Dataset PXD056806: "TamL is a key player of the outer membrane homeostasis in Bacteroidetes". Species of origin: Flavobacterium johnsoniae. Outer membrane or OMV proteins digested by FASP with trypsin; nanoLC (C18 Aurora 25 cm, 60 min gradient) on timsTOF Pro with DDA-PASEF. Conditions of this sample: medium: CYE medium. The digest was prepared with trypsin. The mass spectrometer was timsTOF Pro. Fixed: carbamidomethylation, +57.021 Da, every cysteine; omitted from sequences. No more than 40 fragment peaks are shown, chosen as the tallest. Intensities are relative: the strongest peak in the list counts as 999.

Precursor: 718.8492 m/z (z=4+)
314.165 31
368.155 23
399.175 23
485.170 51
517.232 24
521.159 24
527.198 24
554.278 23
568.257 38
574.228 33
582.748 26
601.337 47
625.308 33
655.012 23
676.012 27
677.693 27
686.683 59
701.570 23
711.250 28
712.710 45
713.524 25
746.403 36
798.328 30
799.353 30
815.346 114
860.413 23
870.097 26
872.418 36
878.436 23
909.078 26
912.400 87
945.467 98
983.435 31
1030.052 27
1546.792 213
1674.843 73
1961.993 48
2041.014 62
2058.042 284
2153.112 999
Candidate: LEATGDNNPASQQGLANDAKEFPGGDKK
Probability: 0.90
Modifications: none
Formula: C120H190N36O46
Calculated mass: 2871.3635 Da
Precursor error: +1.5 ppm
Bond coverage: 7 of 27
Labelled peaks:
601.34	y6
1546.79	y15
1674.84	y16
945.47	y18++
2058.04	y20
686.68	y20+++
314.17	b3
815.35	b8
912.40	b9
983.44	b10
860.41	y8-NH3
2041.01	y20-NH3
798.33	b8-NH3